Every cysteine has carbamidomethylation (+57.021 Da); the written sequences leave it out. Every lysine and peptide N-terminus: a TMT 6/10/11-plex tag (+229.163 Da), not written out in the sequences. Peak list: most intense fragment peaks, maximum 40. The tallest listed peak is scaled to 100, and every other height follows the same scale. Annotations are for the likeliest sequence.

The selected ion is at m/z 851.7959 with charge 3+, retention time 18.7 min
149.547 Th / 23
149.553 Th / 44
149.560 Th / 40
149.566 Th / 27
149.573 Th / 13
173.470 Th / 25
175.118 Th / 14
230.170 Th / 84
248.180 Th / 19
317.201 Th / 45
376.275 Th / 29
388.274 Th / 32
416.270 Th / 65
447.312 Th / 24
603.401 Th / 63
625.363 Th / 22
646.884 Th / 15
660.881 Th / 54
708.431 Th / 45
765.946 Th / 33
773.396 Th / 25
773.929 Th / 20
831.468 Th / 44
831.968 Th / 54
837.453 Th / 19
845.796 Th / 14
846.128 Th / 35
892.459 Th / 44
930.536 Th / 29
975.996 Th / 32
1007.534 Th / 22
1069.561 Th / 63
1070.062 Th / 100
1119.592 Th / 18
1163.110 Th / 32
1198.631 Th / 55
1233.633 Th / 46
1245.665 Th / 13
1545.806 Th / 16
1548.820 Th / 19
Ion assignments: intact tag (230.170); b1 (317.201); y1 (376.275); a2 (388.274); b2 (416.270); y2 (447.312); y4 (603.401); b7^2+ (625.363); b8^2+ (660.881); b10^2+ (773.929); y12^2+ (831.468); y12^2+ isotope (831.968); p-H2O^3+ (845.796); p-NH3^3+ (846.128); b6 (892.459); b14^2+ (975.996); y8 (1007.534); y16^2+ (1069.561); y16^2+ isotope (1070.062); y10 (1233.633)
Proposed peptide: SVPTYDKAPEMSADGVAK
Est. probability: 99%
PTMs: only the fixed ones
Monoisotopic mass: 2552.3765 Da
Intensity explained: 63%
Bonds covered: 9 of 17
Taxon: Chaetomium thermophilum
Observed mass: 2552.366 Da
Stretches of unproven order: P3-D6, P9-E10, M11-D14, G15-V16

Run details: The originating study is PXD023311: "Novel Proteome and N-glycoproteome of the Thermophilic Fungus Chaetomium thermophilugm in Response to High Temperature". Source organism: Thermochaetoides thermophila. Enzyme: trypsin. How were the spectra acquired? On Q Exactive Plus, using HCD.